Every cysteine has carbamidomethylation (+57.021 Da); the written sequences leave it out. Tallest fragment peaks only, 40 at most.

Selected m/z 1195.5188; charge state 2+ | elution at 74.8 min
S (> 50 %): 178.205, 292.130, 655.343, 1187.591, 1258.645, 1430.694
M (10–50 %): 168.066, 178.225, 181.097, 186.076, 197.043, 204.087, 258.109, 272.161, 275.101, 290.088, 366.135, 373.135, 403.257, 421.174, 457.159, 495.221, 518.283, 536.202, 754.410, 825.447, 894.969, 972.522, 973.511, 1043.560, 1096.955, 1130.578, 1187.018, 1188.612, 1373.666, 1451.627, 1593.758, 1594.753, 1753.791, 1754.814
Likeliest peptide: YQEDTCYGDAGSAFAVHDLE(+14.02)K, moderate, 80%; YQEDTCYGDAGSAFAVHDLEK(+14.02), very low, 5%
Fragment matches, taking the likeliest candidate: y5+ at 655.343; y14+ at 1430.694; b2+ at 292.130; y12+ at 1258.645; y15+ isotope at 1594.753; y15+ at 1593.758; y13+ at 1373.666; y7+ at 825.447; y6+ at 754.410; b4+ at 536.202; y3+ at 403.257; y4+ at 518.283; y9+ at 1043.560; y8+ at 972.522; y16+ at 1753.791; int(QE) at 258.109; precursor-NH3++ at 1187.018; b3+ at 421.174; y10+ at 1130.578; y2-H2O+ at 272.161; b2-NH3+ at 275.101; int(QED) at 373.135

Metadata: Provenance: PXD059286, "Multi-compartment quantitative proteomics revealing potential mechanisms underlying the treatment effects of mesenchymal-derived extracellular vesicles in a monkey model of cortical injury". Sample origin: Macaca mulatta. Recorded for this sample: material: depleted plasma; health: cortical injury of primary motor cortex; time: 14 days after injury (before second infusion). Protease for the digest: trypsin. Data were collected with HCD fragmentation on Orbitrap Fusion Lumos.